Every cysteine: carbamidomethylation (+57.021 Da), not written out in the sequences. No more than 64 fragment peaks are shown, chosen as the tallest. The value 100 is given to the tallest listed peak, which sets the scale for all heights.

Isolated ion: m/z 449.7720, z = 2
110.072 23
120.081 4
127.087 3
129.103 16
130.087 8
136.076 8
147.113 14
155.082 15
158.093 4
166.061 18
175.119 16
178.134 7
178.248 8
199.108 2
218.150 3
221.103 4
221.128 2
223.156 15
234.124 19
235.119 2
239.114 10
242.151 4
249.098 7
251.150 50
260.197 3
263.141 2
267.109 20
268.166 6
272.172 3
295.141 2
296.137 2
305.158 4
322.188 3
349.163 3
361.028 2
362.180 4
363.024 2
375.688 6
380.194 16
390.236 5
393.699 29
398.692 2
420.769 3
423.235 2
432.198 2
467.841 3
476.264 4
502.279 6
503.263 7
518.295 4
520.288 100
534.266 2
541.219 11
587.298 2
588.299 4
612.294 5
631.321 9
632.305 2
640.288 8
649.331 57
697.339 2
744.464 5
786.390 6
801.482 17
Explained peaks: y1 at 147.113, y2 at 218.150, y4 at 390.236, y5 at 518.295, y7 at 744.464, y8 at 801.482, b2 at 155.082, b3 at 268.166, y1-H2O at 129.103, y1-NH3 at 130.087, a2 at 127.087
First choice: PGIIQTAAK [90%]
Formula: C40H71N11O12; Measured neutral mass: 897.529 Da; Specificity: one end was not made by the enzyme; Order not shown by the fragments: T6-A7

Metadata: The biological source of the sample is Moorella thermoacetica ATCC 39073. The sample: strain: ATCC 39073. The protease used was trypsin. MS2 spectra: HCD, acquired on Orbitrap Fusion Lumos.